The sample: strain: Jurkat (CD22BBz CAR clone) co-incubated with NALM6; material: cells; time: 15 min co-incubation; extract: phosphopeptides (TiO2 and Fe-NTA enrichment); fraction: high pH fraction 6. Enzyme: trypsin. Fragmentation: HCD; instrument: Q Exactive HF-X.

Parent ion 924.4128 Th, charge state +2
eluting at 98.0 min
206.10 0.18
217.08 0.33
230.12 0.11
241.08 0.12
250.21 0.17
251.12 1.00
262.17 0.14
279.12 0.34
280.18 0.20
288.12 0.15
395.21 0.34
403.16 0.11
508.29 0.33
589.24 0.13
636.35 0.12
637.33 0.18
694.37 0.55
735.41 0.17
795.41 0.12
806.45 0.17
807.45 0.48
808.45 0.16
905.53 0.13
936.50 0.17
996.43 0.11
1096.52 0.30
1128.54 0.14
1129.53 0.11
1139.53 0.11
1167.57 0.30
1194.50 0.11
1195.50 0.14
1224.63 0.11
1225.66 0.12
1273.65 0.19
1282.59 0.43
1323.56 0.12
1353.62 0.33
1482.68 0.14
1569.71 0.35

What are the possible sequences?
MFSEADAC(cam)ELWIDEK(+4) (firm)

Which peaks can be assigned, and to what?
m/z 280.18: y2
m/z 395.21: y3
m/z 508.29: y4
m/z 694.37: y5
m/z 807.45: y6
m/z 936.50: y7
m/z 1096.52: y8
m/z 1167.57: y9
m/z 1282.59: y10
m/z 1353.62: y11
m/z 1482.68: y12
m/z 1569.71: y13
m/z 279.12: b2
m/z 262.17: y2-H2O
m/z 251.12: a2
m/z 217.08: int(SE)
m/z 288.12: int(SEA)

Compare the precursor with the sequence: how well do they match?
Calculated m/z: 924.4100; error: +3.0 ppm.